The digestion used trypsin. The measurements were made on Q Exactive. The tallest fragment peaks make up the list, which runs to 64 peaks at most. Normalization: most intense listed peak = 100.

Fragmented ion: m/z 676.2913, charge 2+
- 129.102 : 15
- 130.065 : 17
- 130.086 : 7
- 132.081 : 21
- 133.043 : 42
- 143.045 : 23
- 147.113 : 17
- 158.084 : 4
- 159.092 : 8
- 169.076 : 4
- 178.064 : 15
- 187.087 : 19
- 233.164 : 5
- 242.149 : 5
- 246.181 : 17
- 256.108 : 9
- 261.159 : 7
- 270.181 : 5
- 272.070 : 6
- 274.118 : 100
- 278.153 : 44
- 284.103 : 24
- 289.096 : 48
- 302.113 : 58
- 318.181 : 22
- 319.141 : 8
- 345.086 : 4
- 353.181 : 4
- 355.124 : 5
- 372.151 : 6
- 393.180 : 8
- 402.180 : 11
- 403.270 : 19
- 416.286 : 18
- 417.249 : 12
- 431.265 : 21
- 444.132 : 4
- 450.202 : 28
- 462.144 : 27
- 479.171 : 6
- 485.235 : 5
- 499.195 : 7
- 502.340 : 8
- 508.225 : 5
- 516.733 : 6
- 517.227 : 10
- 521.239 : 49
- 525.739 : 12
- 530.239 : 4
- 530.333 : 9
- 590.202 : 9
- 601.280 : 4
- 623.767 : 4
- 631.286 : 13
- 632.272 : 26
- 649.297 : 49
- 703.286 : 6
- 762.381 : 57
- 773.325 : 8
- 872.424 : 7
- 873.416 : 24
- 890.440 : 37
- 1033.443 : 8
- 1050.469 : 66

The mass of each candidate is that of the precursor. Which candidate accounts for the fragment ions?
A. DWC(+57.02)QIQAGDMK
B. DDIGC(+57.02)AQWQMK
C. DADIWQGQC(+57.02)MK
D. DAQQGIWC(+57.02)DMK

Which one? A, DWC(+57.02)QIQAGDMK. Count the b and y ions that match: 14 for A, 2 for B, 4 for C and 3 for D.

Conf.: 99%
Peak identities:
- 274.118: a2
- 1050.469: y9
- 302.113: b2
- 762.381: y7
- 521.239: y5
- 649.297: y6
- 289.096: internal C(+57.02)Q
- 278.153: y2
- 133.043: Imm-C(cam)
- 890.440: y8
- 450.202: y4
- 462.144: b3
- 632.272: y6-NH3
- 873.416: y8-NH3
- 284.103: b2-H2O
- 147.113: y1
- 129.102: y1-H2O
- 631.286: y6-H2O
- 525.739: y9^2+
- 402.180: internal C(+57.02)QI
- 517.227: y9-NH3^2+
- 590.202: b4
- 159.092: Imm-W
- 1033.443: y9-NH3
- 393.180: y3
- 130.086: y1-NH3
- 872.424: y8-H2O
- 372.151: internal QAGD
- 516.733: y9-H2O^2+
- 703.286: b5
- 242.149: internal QI
- 444.132: b3-H2O
- 530.239: internal C(+57.02)QIQ